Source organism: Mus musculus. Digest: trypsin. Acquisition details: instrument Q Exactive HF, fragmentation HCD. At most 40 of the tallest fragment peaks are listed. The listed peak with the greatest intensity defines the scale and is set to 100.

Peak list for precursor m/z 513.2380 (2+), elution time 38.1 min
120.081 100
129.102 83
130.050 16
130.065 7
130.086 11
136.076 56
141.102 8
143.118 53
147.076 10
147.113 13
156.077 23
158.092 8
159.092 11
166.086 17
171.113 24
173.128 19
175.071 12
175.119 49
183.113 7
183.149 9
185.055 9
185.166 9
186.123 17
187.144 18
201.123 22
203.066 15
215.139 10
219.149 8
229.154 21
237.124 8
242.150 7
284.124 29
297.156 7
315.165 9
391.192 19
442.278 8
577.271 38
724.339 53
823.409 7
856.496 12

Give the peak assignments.
120.08: immonium F | 158.09: y1-NH3 | 159.09: immonium W | 175.07: a2 | 175.12: y1 | 185.06: b2-H2O | 203.07: b2 | 284.12: b3-H2O | 391.19: y3 | 577.27: y4 | 724.34: y5 | 823.41: y6

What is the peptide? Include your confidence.
* DSVFWTDR (near certain, 99%)

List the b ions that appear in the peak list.
b2.

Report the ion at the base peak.
The ion immonium F gives the peak at m/z 120.081; it corresponds to the immonium ion of phenylalanine.

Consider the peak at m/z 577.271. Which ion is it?
The annotation at m/z 577.271 is y4, which stands for the last 4 residues (WTDR), charge 1+.